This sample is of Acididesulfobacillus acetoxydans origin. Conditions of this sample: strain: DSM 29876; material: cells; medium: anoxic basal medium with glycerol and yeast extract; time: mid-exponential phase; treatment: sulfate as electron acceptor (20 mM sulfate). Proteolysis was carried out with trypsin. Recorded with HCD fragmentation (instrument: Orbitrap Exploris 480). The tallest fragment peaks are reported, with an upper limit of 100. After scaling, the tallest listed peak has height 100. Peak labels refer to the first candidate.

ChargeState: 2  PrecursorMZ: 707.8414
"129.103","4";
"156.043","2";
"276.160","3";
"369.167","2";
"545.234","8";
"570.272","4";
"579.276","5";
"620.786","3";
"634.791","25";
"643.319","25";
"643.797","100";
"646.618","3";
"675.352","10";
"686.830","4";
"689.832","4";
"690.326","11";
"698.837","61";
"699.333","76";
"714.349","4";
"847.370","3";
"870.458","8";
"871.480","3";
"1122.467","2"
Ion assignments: 276.160 -> y2 | 714.349 -> y5 | 870.458 -> y6 | 643.319 -> y10++ | 545.234 -> b5 | 570.272 -> b9++ | 634.791 -> b10++ | 129.103 -> y1-H2O | 847.370 -> b7-NH3 | 698.837 -> parent-H2O++ | 699.333 -> parent-NH3++
Peptide call: EGSRDRYFQEK
Match probability: 99%
Close rivals: nothing close
Molecular formula: C60H91N19O21
Calculated monoisotopic mass: 1413.6637 Da
Error: +3.2 ppm
Matched intensity: 60%
Cleavages seen: 5 of 10
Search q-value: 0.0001
Source protein: Inosine-5'-monophosphate dehydrogenase (guaB, A0A8S0VY11)
Organism: Acididesulfobacillus acetoxydans
Measured neutral mass: 1413.668 Da